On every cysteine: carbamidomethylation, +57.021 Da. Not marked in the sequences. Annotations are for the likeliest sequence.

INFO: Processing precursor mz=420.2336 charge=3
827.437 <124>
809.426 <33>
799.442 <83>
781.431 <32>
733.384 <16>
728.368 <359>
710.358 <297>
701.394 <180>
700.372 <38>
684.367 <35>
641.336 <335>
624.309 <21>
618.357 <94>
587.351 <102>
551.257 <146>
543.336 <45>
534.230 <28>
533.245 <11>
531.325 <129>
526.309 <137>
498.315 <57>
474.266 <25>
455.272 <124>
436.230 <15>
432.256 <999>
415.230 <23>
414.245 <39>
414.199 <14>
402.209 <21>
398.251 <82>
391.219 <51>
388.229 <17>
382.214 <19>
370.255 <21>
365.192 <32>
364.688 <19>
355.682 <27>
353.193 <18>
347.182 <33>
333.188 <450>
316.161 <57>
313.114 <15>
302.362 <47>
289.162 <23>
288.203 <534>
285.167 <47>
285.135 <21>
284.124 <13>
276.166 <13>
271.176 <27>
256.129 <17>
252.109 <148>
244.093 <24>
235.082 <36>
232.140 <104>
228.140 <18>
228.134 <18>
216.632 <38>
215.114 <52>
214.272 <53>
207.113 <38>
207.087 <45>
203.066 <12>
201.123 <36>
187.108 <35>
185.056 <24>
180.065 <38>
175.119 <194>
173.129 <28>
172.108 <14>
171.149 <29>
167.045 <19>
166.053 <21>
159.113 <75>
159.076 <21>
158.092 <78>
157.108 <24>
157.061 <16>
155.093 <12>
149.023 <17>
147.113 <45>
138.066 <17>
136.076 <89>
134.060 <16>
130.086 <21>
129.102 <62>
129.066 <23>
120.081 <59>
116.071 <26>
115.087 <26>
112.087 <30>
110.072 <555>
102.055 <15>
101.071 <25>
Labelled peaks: 175.119 y1, 232.140 y2, 333.188 y3, 432.256 y4, 216.632 y4^2, 531.325 y5, 618.357 y6, 733.384 y7, 285.167 b2, 398.251 b3, 455.272 b4, 228.140 b4^2, 526.309 b5, 641.336 b6, 728.368 b7, 364.688 b7^2, 827.437 b8, 157.108 y1-H2O, 158.092 y1-NH3, 215.114 y2-NH3, 316.161 y3-NH3, 414.245 y4-H2O, 415.230 y4-NH3, 624.309 b6-NH3, 710.358 b7-H2O, 355.682 b7-H2O^2, 809.426 b8-H2O, 370.255 a3, 498.315 a5, 700.372 a7, 799.442 a8, 129.066 int GA, 159.076 int TG, 159.113 int SV-CO, 173.129 int VT-CO, 185.056 int DS-H2O, 187.108 int SV, 201.123 int VT, 203.066 int DS, 244.093 int GAD, 101.071 Q immonium, 112.087 R-NH3 immonium
Possible sequences: {"RQLGADSVVTGR": 0.99}
Modified residues: none
Monoisotopic mass: 1257.6789 Da
Matched intensity: 60%
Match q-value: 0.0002
Protein match: Tol-Pal system protein TolB (tolB, Q5ZV69)
Residues: 81-92
Organism: Legionella pneumophila
Termini: one end was not made by the enzyme

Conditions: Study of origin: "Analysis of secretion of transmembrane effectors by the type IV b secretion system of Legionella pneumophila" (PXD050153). The origin of the sample is Legionella pneumophila. The protease here was trypsin. For these measurements the instrument was Q Exactive and fragmentation was done by HCD.